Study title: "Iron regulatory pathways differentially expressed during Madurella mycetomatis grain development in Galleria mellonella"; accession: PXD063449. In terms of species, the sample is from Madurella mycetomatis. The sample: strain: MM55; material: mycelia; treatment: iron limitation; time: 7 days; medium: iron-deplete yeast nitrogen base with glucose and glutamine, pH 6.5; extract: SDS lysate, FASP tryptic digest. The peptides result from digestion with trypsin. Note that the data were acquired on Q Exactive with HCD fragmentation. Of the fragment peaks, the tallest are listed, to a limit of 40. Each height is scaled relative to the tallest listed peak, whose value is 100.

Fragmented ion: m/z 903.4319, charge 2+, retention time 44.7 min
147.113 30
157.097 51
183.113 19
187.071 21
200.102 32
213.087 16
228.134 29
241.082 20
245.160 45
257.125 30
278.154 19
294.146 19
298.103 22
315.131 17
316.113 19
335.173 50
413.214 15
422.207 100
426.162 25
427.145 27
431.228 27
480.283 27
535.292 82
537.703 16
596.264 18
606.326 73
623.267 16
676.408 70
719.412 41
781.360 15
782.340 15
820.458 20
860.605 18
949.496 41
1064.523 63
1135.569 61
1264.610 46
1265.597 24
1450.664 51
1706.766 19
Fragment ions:
* 147.113 = y1 +K
* 278.154 = y2 +M
* 335.173 = y3 +G
* 422.207 = y4 +S
* 535.292 = y5 +L
* 606.326 = y6 +A
* 719.412 = y7 +L
* 820.458 = y8 +T
* 949.496 = y9 +E
* 1064.523 = y10 +D
* 1135.569 = y11 +A
* 1264.610 = y12 +E
* 1450.664 = y14 +GE
* 1706.766 = y17 +GAQ
* 157.097 = b2 +VG
* 228.134 = b3 +A
* 413.214 = b5 +QG
* 781.360 = y15-NH3^2+
* 187.071 = int GE
* 200.102 = int AQ
* 257.125 = int GAQ
* 298.103 = int GEE-H2O
* 315.131 = int QGE
* 316.113 = int GEE
Best hit: VGAQGEEADETLALSGMK
Confidence: 0.99
Next best: none close
Mods: none
Chemical formula: C74H124N20O30S
Precursor mass error: -1.1 ppm
Bond coverage: 17 of 17
From protein: Coatomer subunit gamma (MMYC01_200801, A0A175WG01)
Protein positions: 820-837
Taxon: Madurella mycetomatis
Neutral mass: 1804.849 Da
Residues whose order the peaks leave open: none